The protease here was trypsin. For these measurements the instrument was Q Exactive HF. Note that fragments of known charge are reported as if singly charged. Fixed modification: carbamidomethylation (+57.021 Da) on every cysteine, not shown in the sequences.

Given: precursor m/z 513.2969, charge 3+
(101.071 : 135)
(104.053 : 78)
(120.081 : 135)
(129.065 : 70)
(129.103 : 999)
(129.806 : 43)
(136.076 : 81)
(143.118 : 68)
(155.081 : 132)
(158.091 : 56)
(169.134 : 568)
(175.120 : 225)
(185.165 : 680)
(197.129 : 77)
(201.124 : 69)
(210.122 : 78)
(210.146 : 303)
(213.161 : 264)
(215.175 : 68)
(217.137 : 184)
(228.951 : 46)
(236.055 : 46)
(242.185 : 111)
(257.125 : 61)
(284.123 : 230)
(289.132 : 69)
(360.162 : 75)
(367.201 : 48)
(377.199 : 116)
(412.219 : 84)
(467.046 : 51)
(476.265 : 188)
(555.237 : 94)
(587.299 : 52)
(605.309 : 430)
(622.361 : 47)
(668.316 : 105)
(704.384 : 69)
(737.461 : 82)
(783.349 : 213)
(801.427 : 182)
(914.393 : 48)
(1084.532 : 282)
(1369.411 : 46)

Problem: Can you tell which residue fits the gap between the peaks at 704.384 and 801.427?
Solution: The interval measures 97.043 and matches proline (P), residue mass 97.053.

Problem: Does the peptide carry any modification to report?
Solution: None to report.

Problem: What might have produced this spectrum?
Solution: IVLKPGEPVEVAMR 99%

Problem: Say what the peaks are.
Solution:
104.053  Imm-M
158.091  y1-NH3
175.120  y1
185.165  a2
213.161  b2
284.123  PGE internal
289.132  y2-NH3
377.199  y3
412.219  KPGE internal
476.265  y4
587.299  y5-H2O
605.309  y5
704.384  y6
737.461  b7
801.427  y7
1084.532  y10

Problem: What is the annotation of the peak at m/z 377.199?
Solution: The ion y3 gives the peak at m/z 377.199; it corresponds to the last 3 residues (AMR), charge 1+.